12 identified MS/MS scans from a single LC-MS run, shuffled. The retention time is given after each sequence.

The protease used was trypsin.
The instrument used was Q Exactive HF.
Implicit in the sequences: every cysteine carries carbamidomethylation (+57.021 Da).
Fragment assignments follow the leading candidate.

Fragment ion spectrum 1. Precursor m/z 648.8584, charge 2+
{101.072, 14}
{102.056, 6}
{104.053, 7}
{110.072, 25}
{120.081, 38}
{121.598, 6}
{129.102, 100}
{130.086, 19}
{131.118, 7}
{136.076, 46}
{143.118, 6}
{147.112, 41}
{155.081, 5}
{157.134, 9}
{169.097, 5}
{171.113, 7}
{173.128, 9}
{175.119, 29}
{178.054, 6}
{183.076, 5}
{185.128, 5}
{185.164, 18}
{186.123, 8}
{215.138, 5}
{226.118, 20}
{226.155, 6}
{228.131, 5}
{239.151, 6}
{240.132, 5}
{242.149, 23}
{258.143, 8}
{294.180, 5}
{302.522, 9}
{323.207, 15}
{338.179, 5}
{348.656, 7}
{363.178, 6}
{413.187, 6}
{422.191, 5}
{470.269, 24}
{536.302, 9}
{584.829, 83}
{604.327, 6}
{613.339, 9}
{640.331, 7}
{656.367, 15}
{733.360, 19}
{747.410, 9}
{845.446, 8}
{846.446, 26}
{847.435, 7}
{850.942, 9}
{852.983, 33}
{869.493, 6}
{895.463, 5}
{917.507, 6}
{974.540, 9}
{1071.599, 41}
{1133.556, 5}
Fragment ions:
m/z 101.072: a2
m/z 102.056: E immonium
m/z 104.053: M immonium
m/z 175.119: y1
m/z 226.118: b3
m/z 323.207: int. PPK
m/z 363.178: y3
m/z 536.302: y9^2+
m/z 584.829: y10^2+
m/z 604.327: y5
m/z 613.339: y11^2+
m/z 733.360: y6
m/z 846.446: y7
m/z 917.507: b9-NH3
m/z 974.540: y8
m/z 1071.599: y9
Candidate: AGPPKLELQMGR
Match confidence: near certain, 99%
Eluted at 34.8 min

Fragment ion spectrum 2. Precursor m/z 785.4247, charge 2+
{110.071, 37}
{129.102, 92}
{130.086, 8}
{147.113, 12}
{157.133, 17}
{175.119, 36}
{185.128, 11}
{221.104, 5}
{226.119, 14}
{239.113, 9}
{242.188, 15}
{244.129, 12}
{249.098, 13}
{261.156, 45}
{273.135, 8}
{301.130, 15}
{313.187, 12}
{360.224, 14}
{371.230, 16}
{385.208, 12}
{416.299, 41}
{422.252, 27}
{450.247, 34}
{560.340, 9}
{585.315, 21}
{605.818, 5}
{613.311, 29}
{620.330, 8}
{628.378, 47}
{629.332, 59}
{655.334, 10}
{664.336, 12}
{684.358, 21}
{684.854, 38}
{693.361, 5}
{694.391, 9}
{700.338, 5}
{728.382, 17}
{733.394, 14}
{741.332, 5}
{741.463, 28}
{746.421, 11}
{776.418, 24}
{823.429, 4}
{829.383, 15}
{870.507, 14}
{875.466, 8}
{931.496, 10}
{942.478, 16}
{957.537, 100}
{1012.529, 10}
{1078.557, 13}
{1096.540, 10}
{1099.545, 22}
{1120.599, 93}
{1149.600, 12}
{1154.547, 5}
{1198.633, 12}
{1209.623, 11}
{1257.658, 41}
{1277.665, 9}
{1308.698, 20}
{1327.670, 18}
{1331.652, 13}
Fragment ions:
m/z 110.071: H immonium
m/z 157.133: a2
m/z 175.119: y1
m/z 185.128: b2
m/z 242.188: int. IK
m/z 273.135: int. HY-CO
m/z 301.130: int. HY
m/z 313.187: b3
m/z 371.230: y6^2+
m/z 416.299: y3
m/z 422.252: a4
m/z 450.247: b4
m/z 585.315: a5
m/z 613.311: b5
m/z 620.330: y10-H2O^2+
m/z 628.378: y5
m/z 629.332: y10^2+
m/z 684.358: y11-H2O^2+
m/z 684.854: y11-NH3^2+
m/z 693.361: y11^2+
m/z 700.338: b6
m/z 741.463: y6
m/z 776.418: prec-H2O^2+
m/z 829.383: b7
m/z 870.507: y7
m/z 942.478: b8
m/z 957.537: y8
m/z 1120.599: y9
m/z 1154.547: b10
m/z 1257.658: y10
Candidate: ALQHYSELPDIKR
Match confidence: near certain, 99%
Eluted at 28.4 min

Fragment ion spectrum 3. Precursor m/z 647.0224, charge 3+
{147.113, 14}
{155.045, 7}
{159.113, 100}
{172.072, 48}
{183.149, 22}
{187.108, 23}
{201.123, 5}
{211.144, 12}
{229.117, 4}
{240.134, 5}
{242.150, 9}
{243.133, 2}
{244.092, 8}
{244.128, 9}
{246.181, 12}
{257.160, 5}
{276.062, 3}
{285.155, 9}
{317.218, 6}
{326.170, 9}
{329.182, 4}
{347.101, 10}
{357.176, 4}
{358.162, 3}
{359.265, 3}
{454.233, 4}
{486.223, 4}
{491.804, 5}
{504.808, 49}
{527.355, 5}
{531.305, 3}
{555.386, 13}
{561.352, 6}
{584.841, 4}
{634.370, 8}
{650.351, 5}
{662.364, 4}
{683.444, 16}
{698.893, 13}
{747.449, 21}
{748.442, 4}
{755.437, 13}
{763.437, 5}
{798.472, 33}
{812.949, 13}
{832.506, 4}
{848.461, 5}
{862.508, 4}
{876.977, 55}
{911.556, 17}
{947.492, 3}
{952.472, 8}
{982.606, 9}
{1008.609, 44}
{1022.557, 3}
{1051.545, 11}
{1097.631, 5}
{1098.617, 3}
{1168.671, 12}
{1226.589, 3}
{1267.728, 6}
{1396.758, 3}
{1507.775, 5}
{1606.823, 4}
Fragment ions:
m/z 147.113: y1
m/z 159.113: y3^2+
m/z 187.108: b2
m/z 244.092: int. GAD
m/z 244.128: b3
m/z 246.181: y2
m/z 317.218: y3
m/z 357.176: int. IADG
m/z 491.804: y9^2+
m/z 527.355: y5
m/z 584.841: y11^2+
m/z 755.437: y14^2+
m/z 812.949: y15^2+
m/z 848.461: y16^2+
m/z 876.977: y17^2+
m/z 982.606: y9
m/z 1097.631: y10
m/z 1168.671: y11
Candidate: SVGADVEIADGERLPLAVK
Match confidence: near certain, 99%
Eluted at 50.0 min

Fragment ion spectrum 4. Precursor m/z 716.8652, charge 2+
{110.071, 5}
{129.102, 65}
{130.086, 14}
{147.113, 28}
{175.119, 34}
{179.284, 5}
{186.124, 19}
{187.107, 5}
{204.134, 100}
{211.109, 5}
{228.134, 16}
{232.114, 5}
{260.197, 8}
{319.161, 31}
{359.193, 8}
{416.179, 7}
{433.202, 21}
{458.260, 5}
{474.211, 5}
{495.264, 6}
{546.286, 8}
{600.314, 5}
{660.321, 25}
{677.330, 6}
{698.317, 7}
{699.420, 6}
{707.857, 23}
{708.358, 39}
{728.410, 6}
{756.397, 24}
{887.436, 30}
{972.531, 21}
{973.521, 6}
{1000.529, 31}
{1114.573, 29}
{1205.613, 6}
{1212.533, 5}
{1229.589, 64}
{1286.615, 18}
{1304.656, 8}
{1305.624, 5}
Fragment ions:
m/z 129.102: y1-H2O
m/z 130.086: y1-NH3
m/z 147.113: y1
m/z 186.124: y2-H2O
m/z 187.107: y2-NH3
m/z 204.134: y2
m/z 211.109: b2-NH3
m/z 228.134: b2
m/z 319.161: y3
m/z 416.179: y4-NH3
m/z 433.202: y4
m/z 495.264: y9^2+
m/z 546.286: y5
m/z 600.314: b5
m/z 660.321: y12^2+
m/z 677.330: y6
m/z 707.857: prec-H2O^2+
m/z 708.358: prec-NH3^2+
m/z 756.397: b7
m/z 887.436: b8
m/z 972.531: a9
m/z 1000.529: b9
m/z 1114.573: b10
m/z 1205.613: y11
m/z 1229.589: b11
m/z 1286.615: b12
Candidate: INTDRGVMLNDGK
Match confidence: near certain, 99%
Eluted at 23.4 min

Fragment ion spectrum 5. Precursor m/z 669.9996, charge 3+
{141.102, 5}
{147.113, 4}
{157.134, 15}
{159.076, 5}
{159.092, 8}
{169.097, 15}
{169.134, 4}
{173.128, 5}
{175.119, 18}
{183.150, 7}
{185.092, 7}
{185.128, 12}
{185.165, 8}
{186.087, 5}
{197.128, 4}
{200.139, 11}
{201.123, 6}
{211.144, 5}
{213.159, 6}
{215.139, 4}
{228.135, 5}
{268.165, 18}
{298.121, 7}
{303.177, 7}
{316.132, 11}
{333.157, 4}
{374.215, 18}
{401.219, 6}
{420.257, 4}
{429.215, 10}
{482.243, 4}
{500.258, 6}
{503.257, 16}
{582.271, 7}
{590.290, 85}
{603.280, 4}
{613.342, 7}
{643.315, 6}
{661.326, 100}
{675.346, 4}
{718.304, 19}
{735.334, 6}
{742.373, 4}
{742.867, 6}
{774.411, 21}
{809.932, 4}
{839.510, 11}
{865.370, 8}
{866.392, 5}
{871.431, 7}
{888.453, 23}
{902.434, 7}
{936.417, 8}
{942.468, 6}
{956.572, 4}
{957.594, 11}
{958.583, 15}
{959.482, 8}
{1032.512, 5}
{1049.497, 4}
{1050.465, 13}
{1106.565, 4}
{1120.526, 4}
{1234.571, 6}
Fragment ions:
m/z 141.102: int. AP-CO
m/z 157.134: a2
m/z 159.076: int. AS
m/z 169.097: int. AP
m/z 173.128: int. LS-CO
m/z 175.119: y1
m/z 185.092: int. PS
m/z 185.128: b2
m/z 186.087: int. AN
m/z 200.139: int. NL-CO
m/z 201.123: int. LS
m/z 228.135: int. NL
m/z 298.121: int. PSM-H2O
m/z 303.177: y2
m/z 316.132: int. PSM
m/z 333.157: int. FAN
m/z 374.215: y3
m/z 429.215: int. PSML
m/z 482.243: b5-H2O
m/z 500.258: b5
m/z 503.257: y4
m/z 590.290: y5
m/z 603.280: int. PSMLSS
m/z 613.342: b6
m/z 643.315: y6-H2O
m/z 661.326: y6
m/z 774.411: y7
m/z 871.431: y8-NH3
m/z 888.453: y8
m/z 902.434: b9
m/z 942.468: y9-NH3
m/z 959.482: y9
m/z 1049.497: b10
m/z 1106.565: y10
m/z 1120.526: b11
m/z 1234.571: b12
Candidate: IAPSMLSSDFANLASEAQR
Match confidence: near certain, 99%
Eluted at 58.1 min

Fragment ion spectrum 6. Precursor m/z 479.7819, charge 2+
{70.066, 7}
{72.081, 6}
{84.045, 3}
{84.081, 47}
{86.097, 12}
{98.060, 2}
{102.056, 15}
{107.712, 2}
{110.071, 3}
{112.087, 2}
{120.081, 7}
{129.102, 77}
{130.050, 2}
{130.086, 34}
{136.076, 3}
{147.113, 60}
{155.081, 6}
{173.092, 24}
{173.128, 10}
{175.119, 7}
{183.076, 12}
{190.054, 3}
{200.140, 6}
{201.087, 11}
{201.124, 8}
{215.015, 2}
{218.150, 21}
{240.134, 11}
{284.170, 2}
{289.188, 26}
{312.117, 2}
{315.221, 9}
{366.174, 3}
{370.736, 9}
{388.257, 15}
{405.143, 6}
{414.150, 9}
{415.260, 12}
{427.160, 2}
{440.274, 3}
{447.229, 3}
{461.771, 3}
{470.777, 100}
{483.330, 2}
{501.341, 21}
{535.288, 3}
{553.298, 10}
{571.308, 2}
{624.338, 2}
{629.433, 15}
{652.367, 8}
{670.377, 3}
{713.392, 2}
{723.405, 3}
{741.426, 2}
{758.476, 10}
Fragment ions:
m/z 72.081: V immonium
m/z 84.045: E-H2O immonium
m/z 84.081: K-NH3 immonium
m/z 86.097: L/I immonium
m/z 102.056: a1
m/z 129.102: y1-H2O
m/z 130.086: y1-NH3
m/z 147.113: y1
m/z 173.092: a2
m/z 183.076: b2-H2O
m/z 200.140: y2-H2O
m/z 201.087: b2
m/z 201.124: y2-NH3
m/z 218.150: y2
m/z 289.188: y3
m/z 312.117: b3-H2O
m/z 315.221: y6^2+
m/z 370.736: y7-H2O^2+
m/z 388.257: y4
m/z 415.260: y8^2+
m/z 470.777: prec-H2O^2+
m/z 501.341: y5
m/z 553.298: b5-H2O
m/z 571.308: b5
m/z 629.433: y6
m/z 652.367: b6-H2O
m/z 670.377: b6
m/z 723.405: b7-H2O
m/z 758.476: y7
Candidate: EAEKLVAAK
Match confidence: near certain, 99%
Eluted at 11.8 min

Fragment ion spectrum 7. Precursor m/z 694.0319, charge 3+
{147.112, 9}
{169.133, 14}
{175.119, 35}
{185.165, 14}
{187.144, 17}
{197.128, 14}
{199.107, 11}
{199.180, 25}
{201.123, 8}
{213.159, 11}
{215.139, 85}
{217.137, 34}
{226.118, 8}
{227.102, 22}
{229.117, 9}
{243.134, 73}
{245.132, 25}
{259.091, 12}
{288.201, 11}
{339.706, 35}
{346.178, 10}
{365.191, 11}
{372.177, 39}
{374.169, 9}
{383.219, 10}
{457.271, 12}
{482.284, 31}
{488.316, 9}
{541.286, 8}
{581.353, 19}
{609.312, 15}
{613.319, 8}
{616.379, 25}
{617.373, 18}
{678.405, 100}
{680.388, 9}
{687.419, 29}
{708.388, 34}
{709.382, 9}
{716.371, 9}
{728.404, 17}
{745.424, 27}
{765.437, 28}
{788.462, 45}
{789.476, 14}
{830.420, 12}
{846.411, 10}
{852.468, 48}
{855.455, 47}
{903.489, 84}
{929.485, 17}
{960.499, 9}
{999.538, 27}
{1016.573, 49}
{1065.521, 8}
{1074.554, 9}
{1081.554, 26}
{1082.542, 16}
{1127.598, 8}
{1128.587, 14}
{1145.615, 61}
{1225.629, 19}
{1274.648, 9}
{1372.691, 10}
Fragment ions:
m/z 175.119: y1
m/z 217.137: a2
m/z 245.132: b2
m/z 288.201: y2
m/z 339.706: y6^2+
m/z 365.191: int. VQH
m/z 374.169: int. FPE
m/z 383.219: y7^2+
m/z 482.284: y4
m/z 581.353: y5
m/z 609.312: b5
m/z 613.319: y11^2+
m/z 678.405: y6
m/z 680.388: a6
m/z 708.388: b6
m/z 765.437: y7
m/z 852.468: y8
m/z 855.455: b7
m/z 999.538: y9
m/z 1081.554: b9
m/z 1128.587: y10
m/z 1225.629: y11
m/z 1372.691: y12
Candidate: MLVQHVFPEFSSPVGHLR
Match confidence: near certain, 99%
Eluted at 50.1 min

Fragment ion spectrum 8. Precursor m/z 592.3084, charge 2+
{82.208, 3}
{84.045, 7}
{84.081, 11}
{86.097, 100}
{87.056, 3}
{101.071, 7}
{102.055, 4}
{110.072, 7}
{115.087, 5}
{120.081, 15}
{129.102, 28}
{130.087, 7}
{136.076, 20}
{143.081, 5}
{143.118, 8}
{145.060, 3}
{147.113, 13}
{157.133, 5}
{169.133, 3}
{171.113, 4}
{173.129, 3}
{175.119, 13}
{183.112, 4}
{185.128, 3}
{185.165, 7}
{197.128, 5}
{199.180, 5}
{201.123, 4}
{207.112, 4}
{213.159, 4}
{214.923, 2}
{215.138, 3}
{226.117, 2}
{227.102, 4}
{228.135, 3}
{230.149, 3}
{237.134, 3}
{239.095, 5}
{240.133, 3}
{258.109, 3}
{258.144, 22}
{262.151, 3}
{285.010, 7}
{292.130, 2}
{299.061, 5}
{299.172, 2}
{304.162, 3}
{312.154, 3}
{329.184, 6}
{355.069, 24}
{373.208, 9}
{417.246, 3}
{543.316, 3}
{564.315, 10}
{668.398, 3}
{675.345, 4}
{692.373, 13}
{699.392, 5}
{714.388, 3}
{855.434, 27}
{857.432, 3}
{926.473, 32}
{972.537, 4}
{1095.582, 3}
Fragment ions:
m/z 84.045: E-H2O immonium
m/z 86.097: L/I immonium
m/z 101.071: Q immonium
m/z 102.055: E immonium
m/z 120.081: F immonium
m/z 136.076: Y immonium
m/z 143.118: int. GI-CO
m/z 145.060: b2
m/z 157.133: int. IA-CO
m/z 171.113: int. GI
m/z 175.119: y1
m/z 185.128: int. IA
m/z 230.149: a3
m/z 240.133: b3-H2O
m/z 258.144: b3
m/z 292.130: int. YQ
m/z 304.162: y2
m/z 329.184: b4
m/z 417.246: y3
m/z 564.315: y4
m/z 675.345: y5-NH3
m/z 692.373: y5
m/z 855.434: y6
m/z 926.473: y7
Candidate: SGIAYQFIER
Match confidence: near certain, 99%
Eluted at 45.8 min

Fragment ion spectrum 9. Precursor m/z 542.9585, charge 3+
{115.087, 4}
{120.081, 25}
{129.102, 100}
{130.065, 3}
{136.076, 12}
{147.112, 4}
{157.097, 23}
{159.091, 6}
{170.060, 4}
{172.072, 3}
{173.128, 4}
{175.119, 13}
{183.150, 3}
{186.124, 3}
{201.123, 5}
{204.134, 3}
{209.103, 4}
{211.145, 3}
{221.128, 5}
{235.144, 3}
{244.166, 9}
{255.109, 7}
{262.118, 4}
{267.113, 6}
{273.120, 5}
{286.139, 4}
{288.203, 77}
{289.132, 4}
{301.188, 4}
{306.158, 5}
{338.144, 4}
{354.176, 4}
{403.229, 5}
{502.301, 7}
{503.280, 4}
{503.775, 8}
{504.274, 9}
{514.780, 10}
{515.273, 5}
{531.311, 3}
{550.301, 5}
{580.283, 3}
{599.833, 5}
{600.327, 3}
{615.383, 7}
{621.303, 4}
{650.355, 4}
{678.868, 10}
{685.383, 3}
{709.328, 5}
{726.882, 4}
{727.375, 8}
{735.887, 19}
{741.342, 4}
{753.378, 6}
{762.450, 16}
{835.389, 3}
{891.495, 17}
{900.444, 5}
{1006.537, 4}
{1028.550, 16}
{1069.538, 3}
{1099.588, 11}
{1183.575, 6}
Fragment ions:
m/z 120.081: F immonium
m/z 129.102: a2
m/z 157.097: b2
m/z 172.072: int. NG
m/z 173.128: int. TV-CO
m/z 175.119: y1
m/z 201.123: int. TV
m/z 209.103: int. AH
m/z 255.109: int. NGT-H2O
m/z 273.120: int. NGT
m/z 288.203: y2
m/z 338.144: int. AHE
m/z 403.229: y3
m/z 502.301: y4
m/z 514.780: y8^2+
m/z 550.301: y9^2+
m/z 599.833: y10^2+
m/z 615.383: y5
m/z 650.355: y11^2+
m/z 678.868: y12^2+
m/z 726.882: b14^2+
m/z 727.375: y13-NH3^2+
m/z 735.887: y13^2+
m/z 762.450: y6
m/z 891.495: y7
m/z 1028.550: y8
m/z 1099.588: y9
Candidate: GVNGTVAHEFIVDLR
Match confidence: near certain, 99%
Eluted at 48.5 min

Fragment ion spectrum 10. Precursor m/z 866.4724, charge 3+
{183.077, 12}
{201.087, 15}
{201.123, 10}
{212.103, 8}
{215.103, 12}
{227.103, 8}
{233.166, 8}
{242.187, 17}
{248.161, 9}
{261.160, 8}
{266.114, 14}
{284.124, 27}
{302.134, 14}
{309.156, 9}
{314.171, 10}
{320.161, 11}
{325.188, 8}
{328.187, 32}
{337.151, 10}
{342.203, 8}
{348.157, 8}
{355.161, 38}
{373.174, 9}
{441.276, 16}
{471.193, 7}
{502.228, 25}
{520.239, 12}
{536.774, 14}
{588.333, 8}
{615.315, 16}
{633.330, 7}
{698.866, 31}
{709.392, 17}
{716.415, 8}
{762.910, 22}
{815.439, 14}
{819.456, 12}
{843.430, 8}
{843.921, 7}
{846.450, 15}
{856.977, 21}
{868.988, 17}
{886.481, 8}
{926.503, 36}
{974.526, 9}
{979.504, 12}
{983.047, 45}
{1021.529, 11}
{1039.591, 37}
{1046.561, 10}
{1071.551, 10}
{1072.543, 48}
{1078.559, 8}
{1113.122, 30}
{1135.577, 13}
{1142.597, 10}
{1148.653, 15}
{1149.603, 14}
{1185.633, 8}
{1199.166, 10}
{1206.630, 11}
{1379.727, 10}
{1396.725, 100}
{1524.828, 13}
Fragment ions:
m/z 183.077: b2-H2O
m/z 201.087: b2
m/z 212.103: int. PN
m/z 215.103: int. DV
m/z 227.103: int. PE
m/z 233.166: int. FL-CO
m/z 242.187: int. LK
m/z 248.161: y2
m/z 261.160: int. FL
m/z 284.124: b3-H2O
m/z 302.134: b3
m/z 320.161: int. TAF
m/z 325.188: int. PNL
m/z 328.187: int. LDV
m/z 342.203: int. LLD
m/z 355.161: b4-H2O
m/z 373.174: b4
m/z 502.228: b5-H2O
m/z 520.239: b5
m/z 536.774: y9^2+
m/z 615.315: b6-H2O
m/z 633.330: b6
m/z 698.866: y12^2+
m/z 709.392: y6
m/z 762.910: y13^2+
m/z 819.456: y14^2+
m/z 843.430: b8-H2O
m/z 846.450: y7
m/z 868.988: y15^2+
m/z 926.503: y16^2+
m/z 974.526: y17-NH3^2+
m/z 983.047: y17^2+
m/z 1039.591: y18^2+
m/z 1072.543: y9
m/z 1113.122: y19^2+
m/z 1148.653: y20^2+
m/z 1185.633: y10
m/z 1199.166: y21^2+
m/z 1396.725: y12
m/z 1524.828: y13
Candidate: EATAFLLDVLKPNLPEHGYLQTK
Match confidence: near certain, 99%
Eluted at 57.6 min

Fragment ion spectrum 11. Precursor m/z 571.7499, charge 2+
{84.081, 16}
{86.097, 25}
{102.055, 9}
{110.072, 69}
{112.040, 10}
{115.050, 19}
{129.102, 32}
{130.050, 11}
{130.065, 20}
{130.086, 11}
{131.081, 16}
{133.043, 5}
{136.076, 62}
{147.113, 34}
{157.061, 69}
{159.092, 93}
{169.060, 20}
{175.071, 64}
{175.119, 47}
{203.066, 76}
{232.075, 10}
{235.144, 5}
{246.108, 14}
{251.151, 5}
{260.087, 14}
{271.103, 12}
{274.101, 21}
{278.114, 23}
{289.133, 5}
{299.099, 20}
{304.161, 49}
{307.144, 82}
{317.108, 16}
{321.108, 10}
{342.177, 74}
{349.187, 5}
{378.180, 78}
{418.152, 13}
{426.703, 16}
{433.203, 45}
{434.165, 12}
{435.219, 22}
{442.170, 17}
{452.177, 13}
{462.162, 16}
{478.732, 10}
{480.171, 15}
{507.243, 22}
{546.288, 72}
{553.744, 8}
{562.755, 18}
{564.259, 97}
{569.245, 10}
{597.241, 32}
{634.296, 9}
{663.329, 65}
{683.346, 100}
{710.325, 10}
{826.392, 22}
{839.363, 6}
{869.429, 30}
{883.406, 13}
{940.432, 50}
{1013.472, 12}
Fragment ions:
m/z 84.081: K-NH3 immonium
m/z 115.050: int. GG
m/z 129.102: y1-H2O
m/z 130.086: y1-NH3
m/z 133.043: C(cam) immonium
m/z 136.076: Y immonium
m/z 147.113: y1
m/z 159.092: W immonium
m/z 175.071: a2
m/z 203.066: b2
m/z 232.075: int. AC
m/z 260.087: b3
m/z 278.114: int. GGY
m/z 289.133: y2-H2O
m/z 299.099: b4-H2O
m/z 307.144: y2
m/z 317.108: b4
m/z 378.180: y3
m/z 418.152: int. WAC
m/z 452.177: a5
m/z 462.162: b5-H2O
m/z 480.171: b5
m/z 564.259: y4
m/z 663.329: y5
m/z 826.392: y6
m/z 883.406: y7
m/z 940.432: y8
Candidate: SDGGYVWACK
Match confidence: near certain, 99%
Eluted at 34.6 min

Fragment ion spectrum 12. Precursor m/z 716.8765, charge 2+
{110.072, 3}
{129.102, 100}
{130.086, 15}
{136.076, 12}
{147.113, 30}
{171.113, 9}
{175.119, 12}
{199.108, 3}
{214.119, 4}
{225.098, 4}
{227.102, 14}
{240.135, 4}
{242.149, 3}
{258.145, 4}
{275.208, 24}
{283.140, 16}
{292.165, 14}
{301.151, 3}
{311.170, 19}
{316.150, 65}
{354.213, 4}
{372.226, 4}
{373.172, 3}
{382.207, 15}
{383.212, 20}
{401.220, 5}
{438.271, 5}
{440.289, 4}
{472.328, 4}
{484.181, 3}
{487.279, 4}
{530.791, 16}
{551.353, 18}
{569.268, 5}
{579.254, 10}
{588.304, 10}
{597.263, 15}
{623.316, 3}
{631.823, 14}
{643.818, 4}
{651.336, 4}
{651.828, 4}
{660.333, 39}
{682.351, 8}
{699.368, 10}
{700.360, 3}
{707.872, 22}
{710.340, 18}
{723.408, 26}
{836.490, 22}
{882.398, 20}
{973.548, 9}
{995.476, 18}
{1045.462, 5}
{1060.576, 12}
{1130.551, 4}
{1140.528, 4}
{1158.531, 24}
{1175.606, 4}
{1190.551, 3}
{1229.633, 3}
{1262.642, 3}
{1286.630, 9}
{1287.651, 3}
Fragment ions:
m/z 110.072: H immonium
m/z 129.102: y1-H2O
m/z 130.086: y1-NH3
m/z 136.076: Y immonium
m/z 147.113: y1
m/z 171.113: b2
m/z 225.098: int. SH
m/z 240.135: b3-H2O
m/z 258.145: b3
m/z 275.208: y2
m/z 292.165: int. YK
m/z 373.172: b4
m/z 438.271: y3
m/z 487.279: y8^2+
m/z 530.791: y9^2+
m/z 569.268: a6
m/z 579.254: b6-H2O
m/z 588.304: y10^2+
m/z 597.263: b6
m/z 623.316: y11-NH3^2+
m/z 631.823: y11^2+
m/z 643.818: b12^2+
m/z 651.336: y12-H2O^2+
m/z 651.828: y12-NH3^2+
m/z 660.333: y12^2+
m/z 682.351: a7
m/z 707.872: prec-H2O^2+
m/z 710.340: b7
m/z 723.408: y6
m/z 836.490: y7
m/z 973.548: y8
m/z 995.476: b10
m/z 1060.576: y9
m/z 1130.551: a11
m/z 1140.528: b11-H2O
m/z 1158.531: b11
m/z 1175.606: y10
m/z 1262.642: y11
m/z 1286.630: b12
Candidate: IGSDSHLGEVYKK
Match confidence: near certain, 99%
Eluted at 24.8 min